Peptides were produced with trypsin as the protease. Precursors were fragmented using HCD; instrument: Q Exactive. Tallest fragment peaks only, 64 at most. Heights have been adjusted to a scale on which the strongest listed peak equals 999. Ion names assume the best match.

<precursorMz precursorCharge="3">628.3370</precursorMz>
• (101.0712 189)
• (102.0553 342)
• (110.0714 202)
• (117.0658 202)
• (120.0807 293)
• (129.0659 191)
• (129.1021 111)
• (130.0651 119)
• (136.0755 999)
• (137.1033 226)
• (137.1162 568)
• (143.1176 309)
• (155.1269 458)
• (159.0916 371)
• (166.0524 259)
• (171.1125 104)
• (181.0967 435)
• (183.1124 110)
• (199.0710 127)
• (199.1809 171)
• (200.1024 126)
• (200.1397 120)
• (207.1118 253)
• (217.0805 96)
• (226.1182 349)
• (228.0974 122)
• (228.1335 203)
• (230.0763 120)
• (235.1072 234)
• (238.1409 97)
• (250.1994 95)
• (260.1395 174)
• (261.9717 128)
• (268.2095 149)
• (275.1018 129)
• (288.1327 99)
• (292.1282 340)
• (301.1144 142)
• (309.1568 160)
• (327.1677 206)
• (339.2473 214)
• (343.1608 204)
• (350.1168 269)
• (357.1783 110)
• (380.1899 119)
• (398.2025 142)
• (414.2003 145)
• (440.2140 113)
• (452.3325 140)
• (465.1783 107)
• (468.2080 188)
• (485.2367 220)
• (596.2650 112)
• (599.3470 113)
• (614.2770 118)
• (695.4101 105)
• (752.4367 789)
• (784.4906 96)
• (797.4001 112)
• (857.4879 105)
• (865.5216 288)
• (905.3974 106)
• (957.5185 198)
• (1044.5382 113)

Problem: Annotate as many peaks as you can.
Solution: 155.13 is y1 +K(+8.01), 268.21 is y2 +I, 339.25 is y3 +A, 452.33 is y4 +L, 695.41 is y6 +NE, 752.44 is y7 +G, 865.52 is y8 +I, 292.13 is b2 +YQ, 905.40 is b8, 137.12 is y1-H2O, 250.20 is y2-H2O, 275.10 is b2-NH3, 301.11 is GNE internal, 309.16 is PQT-H2O internal, 327.17 is PQT internal, 357.18 is NEL internal, 398.20 is PQTA internal, 414.20 is IGNE internal, 485.24 is PQTAS internal, 614.28 is PQTASE internal, 101.07 is Q immonium, 102.06 is E immonium, 136.08 is Y immonium

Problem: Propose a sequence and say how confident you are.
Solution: YQPQTASELIGNELAIK(+8.01)
Confidence: 0.99

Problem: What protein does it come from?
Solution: ATPase family AAA domain-containing protein 5 (ATAD5, Q96QE3), residues 1058 to 1074.

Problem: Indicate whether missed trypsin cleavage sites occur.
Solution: No missed cleavages.

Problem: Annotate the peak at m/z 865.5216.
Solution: mz=865.5216; ion=y8; description=the last 8 residues (IGNELAIK), charge 1+

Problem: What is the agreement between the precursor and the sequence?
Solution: The mass error is -1.9 ppm, as the calculated m/z is 628.3382.